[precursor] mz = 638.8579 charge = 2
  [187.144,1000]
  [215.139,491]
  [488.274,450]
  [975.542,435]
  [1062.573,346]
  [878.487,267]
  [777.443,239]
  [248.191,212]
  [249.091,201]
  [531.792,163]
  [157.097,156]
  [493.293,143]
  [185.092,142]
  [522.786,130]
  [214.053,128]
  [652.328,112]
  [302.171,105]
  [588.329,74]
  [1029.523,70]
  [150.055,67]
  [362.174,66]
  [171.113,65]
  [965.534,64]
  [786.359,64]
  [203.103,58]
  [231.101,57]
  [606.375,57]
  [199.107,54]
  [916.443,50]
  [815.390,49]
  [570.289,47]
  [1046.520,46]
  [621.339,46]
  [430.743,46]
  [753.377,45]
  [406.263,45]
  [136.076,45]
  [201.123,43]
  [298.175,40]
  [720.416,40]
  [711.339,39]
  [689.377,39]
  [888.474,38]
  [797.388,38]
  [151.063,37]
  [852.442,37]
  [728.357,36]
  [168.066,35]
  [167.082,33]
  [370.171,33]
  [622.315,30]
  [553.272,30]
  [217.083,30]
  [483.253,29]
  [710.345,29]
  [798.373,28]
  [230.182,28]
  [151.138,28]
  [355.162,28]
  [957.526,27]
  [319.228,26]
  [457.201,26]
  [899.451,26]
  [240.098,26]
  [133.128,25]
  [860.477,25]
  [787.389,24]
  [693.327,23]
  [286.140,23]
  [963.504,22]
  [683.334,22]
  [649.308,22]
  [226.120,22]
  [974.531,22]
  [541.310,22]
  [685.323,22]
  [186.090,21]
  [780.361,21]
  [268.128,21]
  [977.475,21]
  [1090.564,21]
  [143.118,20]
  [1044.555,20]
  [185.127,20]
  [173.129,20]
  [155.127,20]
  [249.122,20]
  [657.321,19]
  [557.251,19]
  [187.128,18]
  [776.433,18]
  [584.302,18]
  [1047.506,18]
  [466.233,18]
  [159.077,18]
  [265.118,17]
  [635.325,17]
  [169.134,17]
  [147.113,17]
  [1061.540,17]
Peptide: TLSPTGNISSAPK[Label:2H(4)]
How sure: firm
Molecular formula: C54H89[2H]4N15O20
Monoisotopic mass: 1275.6972 Da
Mass error: +3.1 ppm
Matched intensity: 70%
Protein match: SUN domain-containing protein 1 (SUN1, O94901)
Protein's organism: Homo sapiens
Explained peaks: 151.138 (y1); 248.191 (y2); 319.228 (y3); 406.263 (y4); 493.293 (y5); 606.375 (y6); 720.416 (y7); 777.443 (y8); 878.487 (y9); 975.542 (y10); 488.274 (y10++); 1062.573 (y11); 531.792 (y11++); 588.329 (y12++); 215.139 (b2); 302.171 (b3); 1029.523 (b11); 133.128 (y1-H2O); 230.182 (y2-H2O); 860.477 (y9-H2O); 430.743 (y9-H2O++); 957.526 (y10-H2O); 1044.555 (y11-H2O); 522.786 (y11-H2O++); 187.144 (a2); 157.097 (SP-CO internal); 159.077 (TG internal); 167.082 (SP-H2O internal); 171.113 (PT-CO internal); 173.129 (LS-CO internal); 185.092 (SP internal); 199.107 (PT internal); 201.123 (LS internal); 268.128 (SPT-H2O internal); 286.140 (SPT internal); 298.175 (LSP internal); 370.171 (PTGN internal); 483.253 (PTGNI internal); 570.289 (PTGNIS internal)

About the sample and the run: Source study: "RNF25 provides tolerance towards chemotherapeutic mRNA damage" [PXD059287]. The sample originates from Homo sapiens. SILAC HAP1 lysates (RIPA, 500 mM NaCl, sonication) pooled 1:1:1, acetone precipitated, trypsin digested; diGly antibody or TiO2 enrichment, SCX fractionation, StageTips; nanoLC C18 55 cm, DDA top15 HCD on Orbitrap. Sample details: strain: HAP1; material: cells; dose: 5 µM; time: 4 hours; extract: diGly (ubiquitin remnant) peptide enrichment. Protease: trypsin. Instrument used: Q Exactive Plus. Fragmentation used: HCD.